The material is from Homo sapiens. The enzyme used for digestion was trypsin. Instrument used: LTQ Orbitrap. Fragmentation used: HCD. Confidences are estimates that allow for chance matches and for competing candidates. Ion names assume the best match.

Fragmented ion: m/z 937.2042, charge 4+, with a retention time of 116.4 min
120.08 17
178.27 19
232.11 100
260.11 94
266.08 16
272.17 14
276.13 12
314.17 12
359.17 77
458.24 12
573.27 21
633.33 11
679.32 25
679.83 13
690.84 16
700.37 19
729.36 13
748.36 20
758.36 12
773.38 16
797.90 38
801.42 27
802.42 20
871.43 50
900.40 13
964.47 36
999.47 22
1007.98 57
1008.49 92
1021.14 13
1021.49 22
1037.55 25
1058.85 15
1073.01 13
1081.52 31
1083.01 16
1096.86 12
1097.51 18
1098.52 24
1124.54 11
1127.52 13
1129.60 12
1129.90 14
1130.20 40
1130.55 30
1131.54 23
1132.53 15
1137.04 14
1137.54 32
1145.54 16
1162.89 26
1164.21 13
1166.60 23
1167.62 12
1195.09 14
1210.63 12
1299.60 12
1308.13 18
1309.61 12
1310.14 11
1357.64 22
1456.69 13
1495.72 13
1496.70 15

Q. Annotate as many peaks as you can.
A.
m/z 272.17: y2 +PR
m/z 700.37: y6
m/z 801.42: y7 +T
m/z 1037.55: y9 +VH
m/z 1166.60: y10 +E
m/z 633.33: y11(2+) +V
m/z 690.84: y12(2+) +D
m/z 1495.72: y13 +D
m/z 748.36: y13(2+)
m/z 797.90: y14(2+) +V
m/z 871.43: y15(2+) +F
m/z 964.47: y16(2+) +W
m/z 1007.98: y17(2+) +S
m/z 1081.52: y18(2+) +F
m/z 1145.54: y19(2+) +Q
m/z 1195.09: y20(2+) +V
m/z 1308.13: y22(2+) +PE
m/z 1096.86: y28(3+)
m/z 1129.90: y29(3+) +V
m/z 1162.89: y30(3+) +V
m/z 260.11: b2 +C[+57.0215]V
m/z 359.17: b3 +V
m/z 458.24: b4 +V
m/z 573.27: b5 +D
m/z 773.38: b7 +IS
m/z 1131.54: b10 +KDD
m/z 1357.64: b12 +PE
m/z 679.32: b12(2+)
m/z 1456.69: b13 +V
m/z 1073.01: y18-17(2+)
m/z 1137.04: y19-17(2+)
m/z 1299.60: y22-17(2+)
m/z 999.47: b9-17
m/z 232.11: a2
m/z 276.13: internal-QF
m/z 314.17: internal-VVD
m/z 120.08: imm(F)
m/z 1008.49: y17(2+) 13C
m/z 1137.54: y19-17(2+) 13C

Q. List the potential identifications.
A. C[+57.0215]VVVDISKDDPEVQFSWFVDDVEVHTAQTQPR
Confidence: very high
Next best: nothing close